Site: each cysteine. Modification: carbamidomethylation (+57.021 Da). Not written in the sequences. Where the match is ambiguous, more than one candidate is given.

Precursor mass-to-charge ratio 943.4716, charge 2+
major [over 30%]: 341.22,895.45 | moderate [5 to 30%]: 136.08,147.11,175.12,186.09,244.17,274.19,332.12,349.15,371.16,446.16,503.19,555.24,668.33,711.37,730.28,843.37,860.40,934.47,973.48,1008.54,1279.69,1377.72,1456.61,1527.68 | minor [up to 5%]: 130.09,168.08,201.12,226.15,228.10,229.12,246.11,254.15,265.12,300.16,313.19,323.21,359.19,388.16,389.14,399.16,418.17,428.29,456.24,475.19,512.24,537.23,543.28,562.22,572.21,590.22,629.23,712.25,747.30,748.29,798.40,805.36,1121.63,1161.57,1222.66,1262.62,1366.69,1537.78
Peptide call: QGYGGGSGTIIPSPASDPPK (99%)
Theoretical neutral mass: 1884.9218 Da | Intensity explained: 75% | Backbone bonds with an ion: 14 of 19 | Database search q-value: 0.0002 | Taxon: Caenorhabditis elegans | Stretches of unproven order: Q1-G2, G4-S7, P14-A15
Labelled peaks: 341.22 y3, 895.45 y9, 555.24 int PSPASD, 136.08 immonium Y, 244.17 y2, 1008.54 y10, 711.37 y7, 349.15 b3, 371.16 int PASD, 186.09 b2, 147.11 y1, 332.12 b3-NH3, 446.16 b5-NH3, 503.19 b6-NH3, 860.40 b10-H2O, 934.47 parent-H2O^2+, 1279.69 y13, 973.48 b11-H2O, 1121.63 y11, 323.21 y3-H2O, 590.22 b7-NH3, 798.40 y8, 389.14 b4-NH3, 246.11 int SGT, 747.30 b9-H2O, 226.15 y2-H2O, 130.09 y1-NH3, 1537.78 y17, 228.10 int SGT-H2O, 1222.66 y12, 748.29 b9-NH3, 456.24 y4, 359.19 int SGTI, 168.08 b2-H2O, 543.28 y5, 388.16 b4-H2O

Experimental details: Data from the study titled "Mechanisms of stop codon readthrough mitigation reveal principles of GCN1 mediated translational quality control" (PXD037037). Species in the dataset: Caenorhabditis elegans and Homo sapiens. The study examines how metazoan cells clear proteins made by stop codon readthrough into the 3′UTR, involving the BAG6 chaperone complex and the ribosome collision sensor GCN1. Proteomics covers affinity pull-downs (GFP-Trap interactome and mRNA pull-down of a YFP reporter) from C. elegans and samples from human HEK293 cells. enzyme=trypsin. Instrument: Q Exactive HF, HCD.